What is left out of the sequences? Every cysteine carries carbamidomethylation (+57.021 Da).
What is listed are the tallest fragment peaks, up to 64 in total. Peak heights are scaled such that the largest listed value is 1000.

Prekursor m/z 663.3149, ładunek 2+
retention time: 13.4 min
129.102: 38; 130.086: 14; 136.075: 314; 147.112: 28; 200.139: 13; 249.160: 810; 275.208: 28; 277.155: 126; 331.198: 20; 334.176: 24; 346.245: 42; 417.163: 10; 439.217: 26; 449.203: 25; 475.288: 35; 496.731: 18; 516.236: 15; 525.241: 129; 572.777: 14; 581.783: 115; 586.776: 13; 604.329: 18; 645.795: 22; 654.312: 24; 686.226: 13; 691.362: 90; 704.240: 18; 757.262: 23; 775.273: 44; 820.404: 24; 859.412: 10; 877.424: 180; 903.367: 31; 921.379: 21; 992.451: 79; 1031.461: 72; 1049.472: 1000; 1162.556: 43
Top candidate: YIGDGESEEAKK (prob. 99%)
Formula: C56H88N14O23
Theoretical neutral mass: 1324.6147 Da
Precursor mass error: +0.4 ppm
Intensity explained: 94%
Bonds covered: 11 of 11
Order not fixed by the main ion series: none
Marked peaks: y1-18 at 129.10, y1-17 at 130.09, immonium Y at 136.08, y1 at 147.11, AK internal at 200.14, a2 at 249.16, y2 at 275.21, b2 at 277.16, b3 at 334.18, y3 at 346.25, SEEA internal at 417.16, y8^2+ at 439.22, b4 at 449.20, y4 at 475.29, y9^2+ at 496.73, y10-18^2+ at 516.24, y10^2+ at 525.24, y11-18^2+ at 572.78, y11^2+ at 581.78, y5 at 604.33, prec-18^2+ at 654.31, y6 at 691.36, y7 at 820.40, y8-18 at 859.41, y8 at 877.42, y9 at 992.45, y10-18 at 1031.46, y10 at 1049.47, y11 at 1162.56

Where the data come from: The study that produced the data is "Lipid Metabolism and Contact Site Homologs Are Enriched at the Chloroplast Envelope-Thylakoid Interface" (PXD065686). Species sampled: Lathyrus oleraceus. Sample conditions: material: chloroplast membrane fraction; extract: sucrose gradient membrane fraction, in-gel tryptic digest. Proteins were digested with trypsin. Measured on Orbitrap Eclipse.